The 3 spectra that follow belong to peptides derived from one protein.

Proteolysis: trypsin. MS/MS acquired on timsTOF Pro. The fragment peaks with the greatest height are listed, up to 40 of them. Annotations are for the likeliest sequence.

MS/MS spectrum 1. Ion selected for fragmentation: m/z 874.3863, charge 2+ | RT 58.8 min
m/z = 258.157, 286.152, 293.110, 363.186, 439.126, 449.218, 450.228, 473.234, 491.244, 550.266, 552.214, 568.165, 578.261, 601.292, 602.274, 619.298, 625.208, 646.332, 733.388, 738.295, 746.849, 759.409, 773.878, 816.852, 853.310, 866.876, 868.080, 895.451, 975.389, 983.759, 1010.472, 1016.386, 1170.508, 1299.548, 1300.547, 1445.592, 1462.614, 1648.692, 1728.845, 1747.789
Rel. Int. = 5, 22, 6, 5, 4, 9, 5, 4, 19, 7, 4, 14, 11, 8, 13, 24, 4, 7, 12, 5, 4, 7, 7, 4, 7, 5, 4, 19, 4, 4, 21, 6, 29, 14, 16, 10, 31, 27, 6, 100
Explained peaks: y3 = 363.19 | y4 = 491.24 | y5 = 619.30 | y7 = 895.45 | y8 = 1010.47 | y9 = 1170.51 | y10 = 1299.55 | y11 = 1462.61 | y12 = 1648.69 | b2 = 286.15 | b3 = 449.22 | b4 = 578.26 | b5 = 738.30 | b6 = 853.31 | b7 = 1016.39 | y4-18 = 473.23 | y5-18 = 601.29 | y5-17 = 602.27 | y11-17 = 1445.59 | a2 = 258.16 | a4 = 550.27 | int(YE) = 293.11 | int(C(cam)DY) = 439.13 | int(C(cam)DYL) = 552.21 | y10 iso1 = 1300.55
Putative peptide: VWYEC(cam)DYLQQTDK
Estimated confidence: near certain, 99%

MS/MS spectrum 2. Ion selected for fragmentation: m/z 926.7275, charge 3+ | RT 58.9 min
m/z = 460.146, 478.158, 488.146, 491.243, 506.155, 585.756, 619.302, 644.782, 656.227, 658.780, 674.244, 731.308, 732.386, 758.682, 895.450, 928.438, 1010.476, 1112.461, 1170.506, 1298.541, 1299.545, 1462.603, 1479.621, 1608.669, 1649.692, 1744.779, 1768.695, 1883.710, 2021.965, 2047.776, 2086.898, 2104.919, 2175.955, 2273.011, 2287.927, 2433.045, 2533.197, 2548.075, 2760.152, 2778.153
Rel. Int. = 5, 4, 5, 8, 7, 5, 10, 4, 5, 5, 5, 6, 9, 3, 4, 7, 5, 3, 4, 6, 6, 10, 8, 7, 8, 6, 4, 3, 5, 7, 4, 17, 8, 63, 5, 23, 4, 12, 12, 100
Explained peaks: y4 = 491.24 | y5 = 619.30 | y6 = 732.39 | y7 = 895.45 | y8 = 1010.48 | y9 = 1170.51 | y9^2+ = 585.76 | y10 = 1299.55 | y11 = 1462.60 | y17 = 2104.92 | y18 = 2175.96 | y19 = 2273.01 | y20 = 2433.05 | y21 = 2548.08 | b4 = 506.16 | b6 = 674.24 | b12^2+ = 658.78 | b13 = 1479.62 | b14 = 1608.67 | b15 = 1768.70 | b16 = 1883.71 | b19 = 2287.93 | y17-18 = 2086.90 | b4-18 = 488.15 | b6-18 = 656.23 | b11-18 = 1112.46 | b12-18 = 1298.54 | b13-18^2+ = 731.31 | a4 = 478.16 | prec = 2778.15
Putative peptide: ETDC(cam)PAGGDKVWYEC(cam)DYLQQTDK
Estimated confidence: near certain, 99%

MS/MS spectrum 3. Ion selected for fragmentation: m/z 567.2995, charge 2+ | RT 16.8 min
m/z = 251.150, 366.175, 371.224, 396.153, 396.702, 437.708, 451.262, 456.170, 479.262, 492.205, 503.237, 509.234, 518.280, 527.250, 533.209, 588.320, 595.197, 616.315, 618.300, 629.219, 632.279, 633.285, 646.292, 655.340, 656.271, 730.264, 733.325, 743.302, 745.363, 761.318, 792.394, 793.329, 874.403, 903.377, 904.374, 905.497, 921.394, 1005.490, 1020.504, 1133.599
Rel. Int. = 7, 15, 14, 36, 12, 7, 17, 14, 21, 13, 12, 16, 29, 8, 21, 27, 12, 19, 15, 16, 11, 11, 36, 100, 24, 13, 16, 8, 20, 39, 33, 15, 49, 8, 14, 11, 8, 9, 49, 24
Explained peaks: y4 = 518.28 | y5 = 655.34 | y6 = 792.39 | y6^2+ = 396.70 | y7 = 905.50 | y8 = 1020.50 | b4 = 479.26 | b5 = 616.32 | b6 = 745.36 | b7 = 874.40 | b7^2+ = 437.71 | y3-18 = 371.22 | a4 = 451.26 | a5 = 588.32 | prec = 1133.60 | int(LH) = 251.15 | int(DLH) = 366.18 | int(HEE) = 396.15 | int(DLHH) = 503.24 | int(HEEL) = 509.23 | int(HHEE) = 533.21
Putative peptide: IDLHHEELK
Estimated confidence: near certain, 99%

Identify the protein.
Kininogen-2 (LOC113039787, A0A6P6J0U7, Carassius auratus).

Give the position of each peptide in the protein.
ETDCPAGGDKVWYECDYLQQTDK (83-105), VWYECDYLQQTDK (93-105), IDLHHEELK (148-156).

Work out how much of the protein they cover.
32 of its 316 residues (10%).